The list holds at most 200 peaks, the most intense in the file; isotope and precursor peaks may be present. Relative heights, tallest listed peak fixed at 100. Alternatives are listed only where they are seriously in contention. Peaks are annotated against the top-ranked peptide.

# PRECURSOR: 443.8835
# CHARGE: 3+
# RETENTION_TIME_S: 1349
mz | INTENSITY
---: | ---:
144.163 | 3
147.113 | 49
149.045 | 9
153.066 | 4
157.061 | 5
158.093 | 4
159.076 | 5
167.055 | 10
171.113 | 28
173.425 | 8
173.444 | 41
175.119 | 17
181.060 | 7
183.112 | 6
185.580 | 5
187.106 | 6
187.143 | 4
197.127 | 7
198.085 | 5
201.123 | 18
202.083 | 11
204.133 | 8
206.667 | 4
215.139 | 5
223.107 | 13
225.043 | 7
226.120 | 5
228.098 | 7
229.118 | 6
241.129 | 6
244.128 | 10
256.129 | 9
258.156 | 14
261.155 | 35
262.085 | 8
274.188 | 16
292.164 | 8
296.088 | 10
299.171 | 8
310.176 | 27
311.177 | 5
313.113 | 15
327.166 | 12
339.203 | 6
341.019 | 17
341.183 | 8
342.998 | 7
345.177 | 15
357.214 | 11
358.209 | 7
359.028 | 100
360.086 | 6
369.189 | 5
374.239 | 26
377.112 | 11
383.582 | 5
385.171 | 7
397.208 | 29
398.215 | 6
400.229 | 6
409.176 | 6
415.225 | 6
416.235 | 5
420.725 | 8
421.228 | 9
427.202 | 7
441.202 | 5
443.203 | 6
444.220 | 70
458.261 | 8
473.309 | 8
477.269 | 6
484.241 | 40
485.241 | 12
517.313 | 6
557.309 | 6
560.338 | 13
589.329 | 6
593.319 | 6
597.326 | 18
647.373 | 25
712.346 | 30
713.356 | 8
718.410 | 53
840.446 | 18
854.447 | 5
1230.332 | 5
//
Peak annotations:
147.113  y1
310.176  y2
397.208  y3
484.241  y4
597.326  y5
712.346  y6
840.446  y7
420.725  y7(2+)
477.269  y8(2+)
262.085  b2
377.112  b3
292.164  y2-H2O
313.113  b3-CH4SO
360.086  b3-NH3
357.214  internal DIK
311.177  y2 iso1
398.215  y3 iso1
421.228  y7(2+) iso1
485.241  y4 iso1
713.356  y6 iso1
Ranking:
- M[Oxidation]NDIKDLSSYK | 99%
Molecular formula: C56H92N14O21S; Error: +0.3 ppm; Share of listed intensity explained: 28%; Precursor neutral mass: 1328.629 Da; Order not fixed by the main ion series: M1-N2

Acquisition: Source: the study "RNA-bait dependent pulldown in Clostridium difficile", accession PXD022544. The analysed material came from Clostridioides difficile 630. Bait RNAs coupled to adaptor-biotin streptavidin Dynabeads M-270; lysate applied, washed, eluted with LDS sample buffer; LC-MS/MS on Orbitrap Fusion. Conditions of this sample: strain: 630; material: cell lysate; extract: RNA-bait pull-down eluate (streptavidin beads). Protein cleavage by trypsin. The mass spectrometer used was Orbitrap Fusion, with HCD as the fragmentation method.